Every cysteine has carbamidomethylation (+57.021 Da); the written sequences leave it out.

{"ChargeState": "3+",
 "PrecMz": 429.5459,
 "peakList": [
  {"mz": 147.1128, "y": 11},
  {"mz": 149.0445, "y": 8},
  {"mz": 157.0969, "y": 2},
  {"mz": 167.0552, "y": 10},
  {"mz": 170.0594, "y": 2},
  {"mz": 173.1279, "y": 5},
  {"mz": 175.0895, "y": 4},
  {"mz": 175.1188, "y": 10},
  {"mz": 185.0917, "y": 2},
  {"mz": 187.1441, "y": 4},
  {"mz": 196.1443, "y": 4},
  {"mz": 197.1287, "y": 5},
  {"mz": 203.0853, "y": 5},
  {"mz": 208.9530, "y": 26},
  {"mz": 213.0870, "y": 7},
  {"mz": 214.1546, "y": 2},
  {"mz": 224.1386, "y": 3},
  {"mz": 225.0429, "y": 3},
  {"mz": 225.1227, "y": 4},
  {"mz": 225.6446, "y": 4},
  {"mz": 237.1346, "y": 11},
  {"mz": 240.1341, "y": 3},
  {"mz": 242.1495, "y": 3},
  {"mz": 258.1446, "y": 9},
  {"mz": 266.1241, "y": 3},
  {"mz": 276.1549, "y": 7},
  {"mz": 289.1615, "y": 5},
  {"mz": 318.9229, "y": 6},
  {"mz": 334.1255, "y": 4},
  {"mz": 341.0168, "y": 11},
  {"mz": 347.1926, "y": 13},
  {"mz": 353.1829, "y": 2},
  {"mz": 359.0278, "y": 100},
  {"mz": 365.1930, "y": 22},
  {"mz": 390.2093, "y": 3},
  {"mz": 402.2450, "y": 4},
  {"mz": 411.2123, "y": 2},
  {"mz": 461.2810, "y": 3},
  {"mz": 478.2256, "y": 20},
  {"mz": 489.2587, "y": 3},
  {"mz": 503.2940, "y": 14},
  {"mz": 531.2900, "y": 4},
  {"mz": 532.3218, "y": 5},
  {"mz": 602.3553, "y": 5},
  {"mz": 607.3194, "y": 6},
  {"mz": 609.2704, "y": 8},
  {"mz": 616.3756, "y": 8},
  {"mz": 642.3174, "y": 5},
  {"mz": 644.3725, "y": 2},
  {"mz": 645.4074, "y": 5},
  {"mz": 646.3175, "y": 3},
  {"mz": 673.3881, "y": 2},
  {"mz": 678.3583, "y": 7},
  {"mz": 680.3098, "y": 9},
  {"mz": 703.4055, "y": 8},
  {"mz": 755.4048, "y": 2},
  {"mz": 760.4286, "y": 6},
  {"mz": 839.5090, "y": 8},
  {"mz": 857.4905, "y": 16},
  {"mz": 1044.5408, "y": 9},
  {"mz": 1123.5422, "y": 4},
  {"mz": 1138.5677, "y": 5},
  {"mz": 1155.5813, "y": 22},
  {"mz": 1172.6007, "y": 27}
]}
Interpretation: VHQLEAMMAEK
Confidence: 99%
Runners-up: none close
Calculated monoisotopic mass: 1285.6159 Da
Precursor mass error: -0.0 ppm
Matched intensity: 20%
Bonds covered: 7 of 10
Measured neutral mass: 1285.616 Da
Order not shown by the fragments: V1-H2, L4-E5
Peak labels: y1 147.1128; y2 276.1549; y3 347.1926; y5 609.2704; y6 680.3098; b2 237.1346; b3 365.1930; b5 607.3194; b6 678.3583; y2-H2O 258.1446; internal AMM 334.1255

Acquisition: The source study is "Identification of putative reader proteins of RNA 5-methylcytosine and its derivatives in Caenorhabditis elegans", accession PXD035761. Taxonomy: Caenorhabditis elegans. Conditions of this sample: material: whole worm lysate, RNA bait pulldown; time: gravid adult; medium: NGM plates with E. coli HB101. Peptides were produced with trypsin as the protease. Which instrument? Q Exactive. These are deconvoluted peaks, so an ion of higher charge, the precursor included, can appear at its 1+ m/z.